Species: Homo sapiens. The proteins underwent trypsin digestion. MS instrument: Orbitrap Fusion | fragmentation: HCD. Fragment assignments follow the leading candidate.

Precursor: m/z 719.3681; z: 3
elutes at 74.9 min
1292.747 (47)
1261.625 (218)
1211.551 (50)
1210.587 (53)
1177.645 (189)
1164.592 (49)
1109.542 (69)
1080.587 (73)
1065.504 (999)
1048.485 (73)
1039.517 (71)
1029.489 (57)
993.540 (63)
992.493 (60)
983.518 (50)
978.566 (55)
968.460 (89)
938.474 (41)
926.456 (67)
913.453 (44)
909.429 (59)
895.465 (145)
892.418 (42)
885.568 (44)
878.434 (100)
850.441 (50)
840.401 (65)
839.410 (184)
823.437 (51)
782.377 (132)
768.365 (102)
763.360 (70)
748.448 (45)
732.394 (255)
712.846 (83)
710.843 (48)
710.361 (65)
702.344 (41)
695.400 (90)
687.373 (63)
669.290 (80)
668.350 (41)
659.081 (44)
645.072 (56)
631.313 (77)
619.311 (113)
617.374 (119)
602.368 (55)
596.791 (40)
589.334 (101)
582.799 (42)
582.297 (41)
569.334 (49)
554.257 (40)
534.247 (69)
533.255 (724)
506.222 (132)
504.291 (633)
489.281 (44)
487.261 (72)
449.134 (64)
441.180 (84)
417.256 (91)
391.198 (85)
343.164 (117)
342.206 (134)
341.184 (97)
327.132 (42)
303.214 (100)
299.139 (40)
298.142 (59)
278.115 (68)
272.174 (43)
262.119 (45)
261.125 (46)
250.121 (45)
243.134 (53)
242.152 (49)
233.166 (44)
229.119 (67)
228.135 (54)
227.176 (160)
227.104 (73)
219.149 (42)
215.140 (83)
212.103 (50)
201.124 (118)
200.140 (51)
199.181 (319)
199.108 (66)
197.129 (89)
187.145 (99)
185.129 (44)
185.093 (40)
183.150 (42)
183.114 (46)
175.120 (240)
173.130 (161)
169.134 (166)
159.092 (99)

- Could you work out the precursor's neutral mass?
  Taking the proton mass 1.00728 off the m/z and then multiplying by 3 gives 2155.082 Da.

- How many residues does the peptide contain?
  Residue count: 18.

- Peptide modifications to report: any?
  Yes - trioxidation on C13.

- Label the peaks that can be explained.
  175.120 -> y1 | 303.214 -> y2 | 417.256 -> y3 | 504.291 -> y4 | 617.374 -> y5 | 768.365 -> y6 | 839.410 -> y7 | 968.460 -> y8 | 1065.504 -> y9 | 533.255 -> y9(2+) | 582.799 -> y10(2+) | 1261.625 -> y11 | 631.313 -> y11(2+) | 712.846 -> y12(2+) | 227.176 -> b2 | 342.206 -> b3 | 569.334 -> b5 | 732.394 -> b6 | 895.465 -> b7 | 992.493 -> b8 | 487.261 -> y4-NH3 | 1048.485 -> y9-NH3 | 878.434 -> b7-NH3 | 199.181 -> a2 | 169.134 -> int(PV-CO) | 173.130 -> int(LS-CO) | 183.114 -> int(LS-H2O) | 197.129 -> int(PV) | 199.108 -> int(PE-CO) | 200.140 -> int(IN-CO) | 201.124 -> int(LS) | 227.104 -> int(PE) | 228.135 -> int(IN) | 229.119 -> int(ID) | 250.121 -> int(NY-CO) | 261.125 -> int(YP) | 278.115 -> int(NY) | 298.142 -> int(PEA) | 343.164 -> int(DIN) | 391.198 -> int(INY) | 441.180 -> int(NYY) | 449.134 -> int(PEAC[Trioxidation])

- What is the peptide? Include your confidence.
  IIDINYYPVPEAC[Trioxidation]LSNKR [strong, 90%]

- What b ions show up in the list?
  b2, b3, b5, b6, b7 and b8.

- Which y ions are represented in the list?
  y1, y2, y3, y4, y5, y6, y7, y8, y9, y10, y11 and y12.